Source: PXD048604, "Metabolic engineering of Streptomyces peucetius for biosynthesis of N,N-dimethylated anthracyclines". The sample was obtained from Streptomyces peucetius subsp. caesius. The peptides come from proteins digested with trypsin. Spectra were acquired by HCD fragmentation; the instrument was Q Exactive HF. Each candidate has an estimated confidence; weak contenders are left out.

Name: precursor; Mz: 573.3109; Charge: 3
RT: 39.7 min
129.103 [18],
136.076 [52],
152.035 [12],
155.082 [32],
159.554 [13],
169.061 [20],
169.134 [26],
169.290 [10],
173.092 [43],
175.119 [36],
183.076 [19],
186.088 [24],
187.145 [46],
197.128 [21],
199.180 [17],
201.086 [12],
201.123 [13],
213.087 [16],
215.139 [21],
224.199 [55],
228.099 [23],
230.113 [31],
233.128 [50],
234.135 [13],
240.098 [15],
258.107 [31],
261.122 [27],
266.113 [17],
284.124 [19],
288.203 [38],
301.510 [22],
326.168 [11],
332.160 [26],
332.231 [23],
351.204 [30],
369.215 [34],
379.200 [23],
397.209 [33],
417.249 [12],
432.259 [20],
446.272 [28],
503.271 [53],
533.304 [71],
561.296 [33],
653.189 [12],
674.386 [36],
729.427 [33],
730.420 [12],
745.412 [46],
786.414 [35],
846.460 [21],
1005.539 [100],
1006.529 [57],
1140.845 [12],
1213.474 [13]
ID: EATLLGQPYALDNK(cam)K 70%
Fragment ions:
332.23,y2+
446.27,y3+
561.30,y4+
674.39,y5+
745.41,y6+
1005.54,y8+
503.27,y8++
201.09,b2+
786.41,b14++
129.10,y1-H2O+
183.08,b2-H2O+
284.12,b3-H2O+
397.21,b4-H2O+
173.09,a2+
332.16,internal-PYA
136.08,immonium Y